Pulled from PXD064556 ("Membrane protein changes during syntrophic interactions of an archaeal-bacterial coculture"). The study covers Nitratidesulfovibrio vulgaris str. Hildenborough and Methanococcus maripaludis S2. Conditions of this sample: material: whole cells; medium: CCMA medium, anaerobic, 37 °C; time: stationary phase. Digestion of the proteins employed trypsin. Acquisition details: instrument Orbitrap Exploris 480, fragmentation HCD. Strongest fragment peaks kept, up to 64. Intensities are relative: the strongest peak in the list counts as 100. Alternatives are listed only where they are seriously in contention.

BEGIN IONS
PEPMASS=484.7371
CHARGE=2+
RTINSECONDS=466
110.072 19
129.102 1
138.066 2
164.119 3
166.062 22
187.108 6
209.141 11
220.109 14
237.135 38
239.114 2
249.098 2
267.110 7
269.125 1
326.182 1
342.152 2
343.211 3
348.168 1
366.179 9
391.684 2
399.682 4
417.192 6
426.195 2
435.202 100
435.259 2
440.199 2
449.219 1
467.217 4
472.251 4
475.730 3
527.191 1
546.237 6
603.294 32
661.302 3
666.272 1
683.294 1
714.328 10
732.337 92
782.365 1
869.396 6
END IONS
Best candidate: VHEMERPA - 0.99
Chemical formula: C40H65N13O13S | Theoretical neutral mass: 967.4546 Da | Intensity explained: 85% | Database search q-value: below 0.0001 | Protein's organism: Nitratidesulfovibrio vulgaris | Residues whose order the peaks leave open: P7-A8
What each peak is:
y7(2+)	435.202
y6	732.337
b2	237.135
y5	603.294
imm. H	110.072
a2	209.141
y6-18	714.328
b3	366.179
internal-HE	267.110
internal-MER	417.192
internal-EMER	546.237
y7	869.396
y2	187.108
y4	472.251
y3	343.211
precursor-18(2+)	475.730
internal-HE-28	239.114
b6(2+)	391.684
y7-18(2+)	426.195
internal-HE-18	249.098
b6	782.365
y3-17	326.182
b3-18	348.168
internal-HEME	527.191